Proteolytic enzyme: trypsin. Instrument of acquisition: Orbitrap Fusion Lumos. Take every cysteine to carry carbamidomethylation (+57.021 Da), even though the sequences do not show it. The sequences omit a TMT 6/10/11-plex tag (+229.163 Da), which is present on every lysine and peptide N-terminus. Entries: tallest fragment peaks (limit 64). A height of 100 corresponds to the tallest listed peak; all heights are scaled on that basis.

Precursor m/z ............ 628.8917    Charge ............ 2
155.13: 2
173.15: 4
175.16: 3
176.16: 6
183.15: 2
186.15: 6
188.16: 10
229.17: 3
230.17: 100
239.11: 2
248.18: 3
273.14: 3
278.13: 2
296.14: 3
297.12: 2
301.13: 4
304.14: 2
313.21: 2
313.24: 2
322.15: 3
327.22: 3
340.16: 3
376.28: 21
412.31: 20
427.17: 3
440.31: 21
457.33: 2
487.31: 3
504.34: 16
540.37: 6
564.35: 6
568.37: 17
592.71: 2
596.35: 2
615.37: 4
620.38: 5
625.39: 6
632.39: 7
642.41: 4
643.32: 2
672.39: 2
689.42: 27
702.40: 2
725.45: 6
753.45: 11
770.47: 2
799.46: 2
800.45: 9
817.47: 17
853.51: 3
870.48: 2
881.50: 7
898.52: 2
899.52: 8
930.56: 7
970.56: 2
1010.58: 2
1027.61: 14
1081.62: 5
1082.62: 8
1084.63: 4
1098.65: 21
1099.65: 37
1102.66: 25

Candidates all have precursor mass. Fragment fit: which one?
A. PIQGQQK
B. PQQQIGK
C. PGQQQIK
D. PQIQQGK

Option A. Matched ions (b and y): 12 for A, 4 for B, 4 for C and 6 for D.

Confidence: near certain
Identified fragments: 376.28: y1, 504.34: y2, 632.39: y3, 689.42: y4, 817.47: y5, 930.56: y6, 327.22: b1, 440.31: b2, 568.37: b3, 625.39: b4, 753.45: b5, 881.50: b6, 487.31: y2-NH3, 615.37: y3-NH3, 672.39: y4-NH3, 800.45: y5-NH3, 412.31: a2, 540.37: a3, 725.45: a5, 853.51: a6, 620.38: parent-NH3^2, 230.17: whole tag